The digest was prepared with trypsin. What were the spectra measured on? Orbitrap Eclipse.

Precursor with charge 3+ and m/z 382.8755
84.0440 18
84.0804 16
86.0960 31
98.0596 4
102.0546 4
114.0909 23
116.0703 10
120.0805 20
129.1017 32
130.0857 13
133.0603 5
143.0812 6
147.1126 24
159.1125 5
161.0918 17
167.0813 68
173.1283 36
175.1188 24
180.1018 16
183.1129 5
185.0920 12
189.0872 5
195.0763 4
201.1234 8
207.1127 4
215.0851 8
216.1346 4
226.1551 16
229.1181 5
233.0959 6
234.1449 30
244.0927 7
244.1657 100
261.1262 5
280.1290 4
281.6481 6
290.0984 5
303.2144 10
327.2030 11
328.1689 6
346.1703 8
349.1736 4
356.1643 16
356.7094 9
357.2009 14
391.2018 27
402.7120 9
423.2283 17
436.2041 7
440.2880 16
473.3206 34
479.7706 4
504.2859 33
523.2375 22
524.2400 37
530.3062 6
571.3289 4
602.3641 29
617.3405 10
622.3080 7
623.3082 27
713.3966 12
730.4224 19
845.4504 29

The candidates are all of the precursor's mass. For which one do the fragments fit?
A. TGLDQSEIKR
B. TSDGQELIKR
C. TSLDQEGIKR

C
Matched b and y fragment ions: 2 for A, 4 for B and 9 for C.

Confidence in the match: firm, 99%
Fragment ions:
y1	175.1188
y2	303.2144
y4	473.3206
y5	602.3641
y6	730.4224
y7	845.4504
y7++	423.2283
y8++	479.7706
b2	189.0872
y6-NH3	713.3966
y6-H2O++	356.7094
y6-NH3++	357.2009
a2	161.0918
immonium E-H2O	84.0440
immonium K-NH3	84.0804
immonium L/I	86.0960
immonium E	102.0546